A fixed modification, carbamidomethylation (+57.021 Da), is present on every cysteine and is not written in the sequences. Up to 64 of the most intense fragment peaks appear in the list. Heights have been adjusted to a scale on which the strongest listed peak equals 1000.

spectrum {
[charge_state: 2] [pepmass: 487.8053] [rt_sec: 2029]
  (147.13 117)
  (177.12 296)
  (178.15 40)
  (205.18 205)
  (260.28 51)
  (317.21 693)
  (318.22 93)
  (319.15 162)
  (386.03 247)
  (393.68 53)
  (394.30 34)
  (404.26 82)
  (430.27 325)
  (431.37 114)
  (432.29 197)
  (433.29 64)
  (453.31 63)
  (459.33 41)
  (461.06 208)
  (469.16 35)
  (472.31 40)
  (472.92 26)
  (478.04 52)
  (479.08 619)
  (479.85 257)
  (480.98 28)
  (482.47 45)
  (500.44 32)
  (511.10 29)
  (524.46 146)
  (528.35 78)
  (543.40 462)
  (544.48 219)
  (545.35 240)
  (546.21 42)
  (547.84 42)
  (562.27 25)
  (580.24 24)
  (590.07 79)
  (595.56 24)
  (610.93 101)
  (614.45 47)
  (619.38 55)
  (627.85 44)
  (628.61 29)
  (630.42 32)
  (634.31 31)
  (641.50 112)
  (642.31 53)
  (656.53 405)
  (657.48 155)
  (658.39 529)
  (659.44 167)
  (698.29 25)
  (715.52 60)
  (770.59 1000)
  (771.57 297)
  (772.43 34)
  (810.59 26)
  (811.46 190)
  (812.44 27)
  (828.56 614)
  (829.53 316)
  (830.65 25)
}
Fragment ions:
147.13 → y1 +K
260.28 → y2 +I
317.21 → y3 +G
430.27 → y4 +L
543.40 → y5 +L
656.53 → y6 +L
770.59 → y7 +N
386.03 → y7^2
459.33 → y8^2 +F
205.18 → b2 +GF
319.15 → b3 +N
432.29 → b4 +L
545.35 → b5 +L
658.39 → b6 +L
715.52 → b7 +G
828.56 → b8 +I
528.35 → b5-NH3
810.59 → b8-H2O
811.46 → b8-NH3
177.12 → a2
404.26 → a4
630.42 → a6
479.08 → prec-H2O^2
431.37 → y4+i
433.29 → b4+i
544.48 → y5+i
546.21 → b5+i
657.48 → y6+i
659.44 → b6+i
771.57 → y7+i
812.44 → b8-NH3+i
829.53 → b8+i
Sequences that fit:
- GFNLLLGIK, probability 0.99
Modified residues: none
Formula: C47H79N11O11
Theoretical neutral mass: 973.5961 Da
Share of listed intensity explained: 81%
Cleavages seen: 8 of 8
Taxon: Eubacterium limosum
Precursor neutral mass: 973.596 Da
Residues whose order the peaks leave open: none

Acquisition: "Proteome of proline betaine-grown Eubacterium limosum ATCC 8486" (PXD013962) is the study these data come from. Sampled organism(s): Eubacterium limosum. The study asks which enzymes let the human gut acetogen Eubacterium limosum demethylate proline betaine to N-methyl proline. Cells grown on defined medium with proline betaine were profiled by proteomics, and the proteomes were compared with lactate-grown cells to find the proline betaine:tetrahydrofolate methyltransferase system. Sample details: strain: ATCC 8486; material: cells; medium: defined medium with 50 mM proline betaine; treatment: growth substrate proline betaine. Digest: trypsin. Data were collected on Orbitrap Fusion. Fragment m/z values are accurate only to about 0.5.